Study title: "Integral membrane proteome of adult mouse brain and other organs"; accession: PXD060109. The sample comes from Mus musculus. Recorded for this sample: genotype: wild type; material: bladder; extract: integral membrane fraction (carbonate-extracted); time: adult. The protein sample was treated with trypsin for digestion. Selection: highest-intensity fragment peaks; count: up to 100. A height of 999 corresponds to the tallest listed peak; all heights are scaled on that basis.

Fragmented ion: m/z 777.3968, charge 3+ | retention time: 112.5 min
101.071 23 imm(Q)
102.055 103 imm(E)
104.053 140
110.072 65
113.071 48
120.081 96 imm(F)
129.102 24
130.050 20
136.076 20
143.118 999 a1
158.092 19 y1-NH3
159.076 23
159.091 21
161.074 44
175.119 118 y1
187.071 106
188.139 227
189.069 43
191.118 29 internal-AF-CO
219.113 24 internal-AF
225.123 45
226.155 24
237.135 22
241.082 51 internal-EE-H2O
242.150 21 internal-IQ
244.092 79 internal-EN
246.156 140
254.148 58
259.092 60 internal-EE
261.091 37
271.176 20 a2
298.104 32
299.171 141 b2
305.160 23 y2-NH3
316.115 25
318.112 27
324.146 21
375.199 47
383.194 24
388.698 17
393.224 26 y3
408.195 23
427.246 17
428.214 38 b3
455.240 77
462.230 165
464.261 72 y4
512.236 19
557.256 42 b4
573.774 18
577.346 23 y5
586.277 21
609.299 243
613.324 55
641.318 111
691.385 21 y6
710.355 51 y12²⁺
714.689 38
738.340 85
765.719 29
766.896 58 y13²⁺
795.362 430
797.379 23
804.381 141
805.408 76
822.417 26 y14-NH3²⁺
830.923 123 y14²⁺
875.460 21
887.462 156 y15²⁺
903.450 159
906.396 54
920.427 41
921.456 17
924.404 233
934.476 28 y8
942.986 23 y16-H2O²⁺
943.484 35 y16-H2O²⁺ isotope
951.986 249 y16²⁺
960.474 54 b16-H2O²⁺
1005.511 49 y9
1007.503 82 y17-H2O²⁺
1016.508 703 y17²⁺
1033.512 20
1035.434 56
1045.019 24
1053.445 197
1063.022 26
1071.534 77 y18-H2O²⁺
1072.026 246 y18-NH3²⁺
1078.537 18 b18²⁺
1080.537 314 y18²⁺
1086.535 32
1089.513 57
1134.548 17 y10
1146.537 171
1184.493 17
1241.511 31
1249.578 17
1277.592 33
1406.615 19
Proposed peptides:
  [+57.0215]-LQEEIQLREEAENNLAAFR (fairly high)
Molecular formula: C99H160N30O35
Monoisotopic mass: 2329.1662 Da
Error: +1.0 ppm
Matched intensity: 51%
Backbone bonds with an ion: 15 of 18
From protein: Desmin (Des, P31001)
Taxon: Mus musculus
Precursor neutral mass: 2329.169 Da